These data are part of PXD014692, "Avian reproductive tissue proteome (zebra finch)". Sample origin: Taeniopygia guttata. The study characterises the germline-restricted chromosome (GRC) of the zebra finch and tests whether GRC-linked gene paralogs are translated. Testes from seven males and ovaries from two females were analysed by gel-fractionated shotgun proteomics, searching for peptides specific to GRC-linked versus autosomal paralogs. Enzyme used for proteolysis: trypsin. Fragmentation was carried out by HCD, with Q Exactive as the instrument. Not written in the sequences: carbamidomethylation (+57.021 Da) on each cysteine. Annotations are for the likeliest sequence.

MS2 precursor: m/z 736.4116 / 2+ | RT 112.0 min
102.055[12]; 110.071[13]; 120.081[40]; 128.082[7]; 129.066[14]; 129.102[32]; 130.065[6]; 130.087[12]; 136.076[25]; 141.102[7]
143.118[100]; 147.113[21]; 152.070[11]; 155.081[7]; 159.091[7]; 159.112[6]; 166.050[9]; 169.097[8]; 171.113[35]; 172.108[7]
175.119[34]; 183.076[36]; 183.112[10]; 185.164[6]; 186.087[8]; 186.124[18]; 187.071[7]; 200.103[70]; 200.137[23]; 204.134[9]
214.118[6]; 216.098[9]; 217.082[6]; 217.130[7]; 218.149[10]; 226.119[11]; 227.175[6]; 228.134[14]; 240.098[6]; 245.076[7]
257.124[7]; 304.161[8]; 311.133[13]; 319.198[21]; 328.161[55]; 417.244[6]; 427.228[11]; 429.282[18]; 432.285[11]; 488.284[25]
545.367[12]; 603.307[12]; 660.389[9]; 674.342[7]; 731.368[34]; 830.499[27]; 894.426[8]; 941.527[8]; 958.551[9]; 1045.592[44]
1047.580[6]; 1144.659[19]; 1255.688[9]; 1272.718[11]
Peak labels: 129.102 [y1-18] | 130.087 [y1-17] | 147.113 [y1] | 172.108 [a2] | 183.076 [b2-17] | 200.103 [b2] | 200.137 [y2-18] | 218.149 [y2] | 311.133 [b3-17] | 319.198 [y3] | 328.161 [b3] | 427.228 [b4] | 432.285 [y4] | 545.367 [y5] | 660.389 [y6] | 830.499 [y8] | 941.527 [y9-17] | 958.551 [y9] | 1045.592 [y10] | 1144.659 [y11] | 1255.688 [y12-17] | 1272.718 [y12]
Best candidate: AQQVSQGLDLLTAK
Match confidence: 99%
Runners-up: none
PTMs: none
Formula: C63H110N18O22
Theoretical neutral mass: 1470.8042 Da
Protein: Vinculin (VCL, A0A674HT04)
Location: 353-366
Organism: Taeniopygia guttata
Observed mass: 1470.809 Da
Residues the ladder does not order: A1-Q2, G7-L8